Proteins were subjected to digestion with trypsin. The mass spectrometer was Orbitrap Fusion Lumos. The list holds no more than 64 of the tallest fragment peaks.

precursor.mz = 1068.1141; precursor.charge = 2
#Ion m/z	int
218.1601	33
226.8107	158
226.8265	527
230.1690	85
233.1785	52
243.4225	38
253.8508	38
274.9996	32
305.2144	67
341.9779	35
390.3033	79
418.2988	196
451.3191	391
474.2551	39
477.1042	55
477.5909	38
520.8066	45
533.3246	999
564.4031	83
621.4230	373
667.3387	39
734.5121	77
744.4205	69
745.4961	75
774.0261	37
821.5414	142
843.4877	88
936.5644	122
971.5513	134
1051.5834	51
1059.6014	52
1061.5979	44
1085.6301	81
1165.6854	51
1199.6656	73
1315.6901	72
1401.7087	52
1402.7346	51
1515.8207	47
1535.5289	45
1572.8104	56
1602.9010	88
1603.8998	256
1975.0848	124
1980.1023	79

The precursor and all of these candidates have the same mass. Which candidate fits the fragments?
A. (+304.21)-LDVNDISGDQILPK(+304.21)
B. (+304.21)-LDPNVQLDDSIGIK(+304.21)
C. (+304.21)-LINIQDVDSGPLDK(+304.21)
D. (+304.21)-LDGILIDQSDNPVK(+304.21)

(+304.21)-LDPNVQLDDSIGIK(+304.21) (B).

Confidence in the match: very high
Ion assignments: 451.3191 -> y1+; 564.4031 -> y2+; 621.4230 -> y3+; 734.5121 -> y4+; 821.5414 -> y5+; 936.5644 -> y6+; 1051.5834 -> y7+; 1602.9010 -> y12+; 418.2988 -> b1+; 533.3246 -> b2+; 744.4205 -> b4+; 843.4877 -> b5+; 971.5513 -> b6+; 1199.6656 -> b8+; 1401.7087 -> b10+; 390.3033 -> a1+; 1059.6014 -> precursor-NH3++; 667.3387 -> int PNVQLD; 305.2144 -> cleaved tag